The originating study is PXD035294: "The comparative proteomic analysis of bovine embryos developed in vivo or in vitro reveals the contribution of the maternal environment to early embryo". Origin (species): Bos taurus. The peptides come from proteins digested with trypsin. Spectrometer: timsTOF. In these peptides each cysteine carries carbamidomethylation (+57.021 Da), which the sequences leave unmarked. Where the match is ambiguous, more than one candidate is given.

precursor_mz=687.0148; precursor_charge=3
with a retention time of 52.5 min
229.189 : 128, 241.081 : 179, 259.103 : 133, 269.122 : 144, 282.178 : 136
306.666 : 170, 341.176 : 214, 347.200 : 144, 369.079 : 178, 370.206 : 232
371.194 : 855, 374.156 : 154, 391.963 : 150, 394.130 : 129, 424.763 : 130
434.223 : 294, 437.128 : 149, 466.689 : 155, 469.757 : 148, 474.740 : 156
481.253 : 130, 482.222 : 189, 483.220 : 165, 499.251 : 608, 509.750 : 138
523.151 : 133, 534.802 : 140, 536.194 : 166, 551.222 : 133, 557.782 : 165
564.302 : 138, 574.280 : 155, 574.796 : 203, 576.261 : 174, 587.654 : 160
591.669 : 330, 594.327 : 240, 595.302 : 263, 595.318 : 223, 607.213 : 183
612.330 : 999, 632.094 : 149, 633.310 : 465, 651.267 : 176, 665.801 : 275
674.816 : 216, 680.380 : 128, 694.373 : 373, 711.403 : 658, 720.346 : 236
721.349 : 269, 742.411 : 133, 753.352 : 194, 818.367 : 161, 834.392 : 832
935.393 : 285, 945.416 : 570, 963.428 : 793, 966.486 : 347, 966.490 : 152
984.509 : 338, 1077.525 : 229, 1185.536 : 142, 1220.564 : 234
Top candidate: QELQIVQGSLENSAQSEAK, confident, 99%
PTMs: none
Formula: C85H143N25O34
Calculated mass: 2058.0229 Da
Precursor mass error: -0.2 ppm
Share of listed intensity explained: 52%
Backbone bonds with an ion: 10 of 18
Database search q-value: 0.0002
Protein match: Huntingtin-interacting protein 1 (HIP1, F1MWF0)
Residues: 548-566
Protein's organism: Bos taurus
Neutral mass: 2058.023 Da
Residues whose order the peaks leave open: Q1-L3, G8-L10, A14-Q15, S16-K19
Assigned peaks: y_4 at 434.223, y_6 +AQ at 633.310, y_7 +S at 720.346, y_8 +N at 834.392, y_9 +E at 963.428, y_9^2 at 482.222, y_12 +GSL at 1220.564, y_13^2 +Q at 674.816, b_3 +QEL at 371.194, b_4 +Q at 499.251, b_5 +I at 612.330, b_6 +V at 711.403, y_9-H2O at 945.416, y_13-H2O^2 at 665.801, b_2-NH3 at 241.081, b_5-H2O at 594.327, b_5-NH3 at 595.302, b_6-NH3 at 694.373, b_9-NH3 at 966.490